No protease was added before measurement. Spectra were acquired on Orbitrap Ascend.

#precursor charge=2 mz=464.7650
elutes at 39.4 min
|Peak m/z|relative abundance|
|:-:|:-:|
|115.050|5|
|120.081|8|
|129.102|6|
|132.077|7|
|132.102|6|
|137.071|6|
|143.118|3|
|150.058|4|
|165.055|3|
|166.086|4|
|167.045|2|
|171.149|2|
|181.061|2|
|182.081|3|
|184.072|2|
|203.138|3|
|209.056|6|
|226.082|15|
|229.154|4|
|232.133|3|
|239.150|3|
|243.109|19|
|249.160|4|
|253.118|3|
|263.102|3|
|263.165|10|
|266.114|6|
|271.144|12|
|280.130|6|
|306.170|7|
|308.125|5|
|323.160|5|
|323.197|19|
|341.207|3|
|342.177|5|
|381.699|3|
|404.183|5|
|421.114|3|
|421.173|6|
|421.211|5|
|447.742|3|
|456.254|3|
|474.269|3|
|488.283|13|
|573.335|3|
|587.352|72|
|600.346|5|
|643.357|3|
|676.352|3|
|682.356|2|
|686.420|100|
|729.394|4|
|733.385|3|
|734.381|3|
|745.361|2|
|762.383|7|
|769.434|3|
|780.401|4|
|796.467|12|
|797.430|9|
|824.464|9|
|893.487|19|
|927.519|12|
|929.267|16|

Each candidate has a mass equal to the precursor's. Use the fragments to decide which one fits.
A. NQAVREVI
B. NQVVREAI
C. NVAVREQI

It's B: NQVVREAI.

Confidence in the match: 99%
Explained peaks: 132.102 y(1); 203.138 y(2); 226.082 b(2)-NH3; 243.109 b(2); 342.177 b(3); 456.254 precursor-NH3(2+); 488.283 y(4); 587.352 y(5); 686.420 y(6); 769.434 a(7); 780.401 b(7)-NH3; 796.467 y(7)-H2O; 797.430 b(7)